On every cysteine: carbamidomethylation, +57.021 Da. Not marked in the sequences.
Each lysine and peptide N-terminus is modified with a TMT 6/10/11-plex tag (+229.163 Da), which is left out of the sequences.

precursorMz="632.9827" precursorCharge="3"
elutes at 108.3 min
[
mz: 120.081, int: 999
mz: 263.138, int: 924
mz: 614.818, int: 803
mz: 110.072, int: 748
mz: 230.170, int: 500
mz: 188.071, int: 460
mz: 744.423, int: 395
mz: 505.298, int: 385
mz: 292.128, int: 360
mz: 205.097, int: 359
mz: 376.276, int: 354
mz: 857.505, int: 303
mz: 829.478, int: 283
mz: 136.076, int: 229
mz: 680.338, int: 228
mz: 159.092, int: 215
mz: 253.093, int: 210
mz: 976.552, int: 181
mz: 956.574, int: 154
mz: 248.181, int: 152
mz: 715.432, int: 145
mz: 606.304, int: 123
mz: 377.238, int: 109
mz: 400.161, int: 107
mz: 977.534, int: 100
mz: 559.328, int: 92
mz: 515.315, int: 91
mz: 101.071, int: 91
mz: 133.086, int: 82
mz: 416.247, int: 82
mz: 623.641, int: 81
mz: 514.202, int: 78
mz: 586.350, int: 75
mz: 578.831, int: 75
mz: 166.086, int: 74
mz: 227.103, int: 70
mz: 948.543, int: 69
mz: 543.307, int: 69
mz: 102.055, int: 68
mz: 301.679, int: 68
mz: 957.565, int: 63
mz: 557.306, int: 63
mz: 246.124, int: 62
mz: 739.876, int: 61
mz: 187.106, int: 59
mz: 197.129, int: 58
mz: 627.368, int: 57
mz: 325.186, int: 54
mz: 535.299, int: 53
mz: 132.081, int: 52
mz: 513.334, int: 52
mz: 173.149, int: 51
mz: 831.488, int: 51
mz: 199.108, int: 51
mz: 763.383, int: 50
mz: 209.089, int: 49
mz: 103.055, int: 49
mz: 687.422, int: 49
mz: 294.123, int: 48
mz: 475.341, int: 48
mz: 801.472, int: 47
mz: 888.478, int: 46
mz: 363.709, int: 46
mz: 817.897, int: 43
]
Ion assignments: 166.09 is y1 +F | 263.14 is y2 +P | 377.24 is b1 +F | 505.30 is b2 +Q | 715.43 is b4 +PL | 829.48 is b5 +N | 976.55 is b6 +F | 557.31 is b7^2 +H | 614.82 is b8^2 +D | 680.34 is b9^2 +M | 817.90 is b11^2 +FQ | 606.30 is b8-NH3^2 | 948.54 is a6 | 253.09 is int HD | 325.19 is int PLN | 400.16 is int FHD | 514.20 is int NFHD | 101.07 is imm. Q | 110.07 is imm. H | 120.08 is imm. F | 230.17 is whole tag
Leading candidate: FQPLNFHDMFQPF
ID confidence: 99%
Molecular formula: C89[13C]4H126N19[15N]O21S
Calculated monoisotopic mass: 1895.9232 Da
Share of listed intensity explained: 55%
Source protein: Clusterin (CLU, P25473)
Protein positions: 234-246
Taxon: Canis lupus

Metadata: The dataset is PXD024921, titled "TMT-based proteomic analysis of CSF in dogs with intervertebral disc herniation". The origin of the sample is Canis lupus familiaris. Experimental condition: material: cerebrospinal fluid; multiplexed groups: intervertebral disc herniation and healthy control, with pooled internal standard. Peptides were produced with trypsin as the protease. What were the spectra measured on? Q Exactive Plus.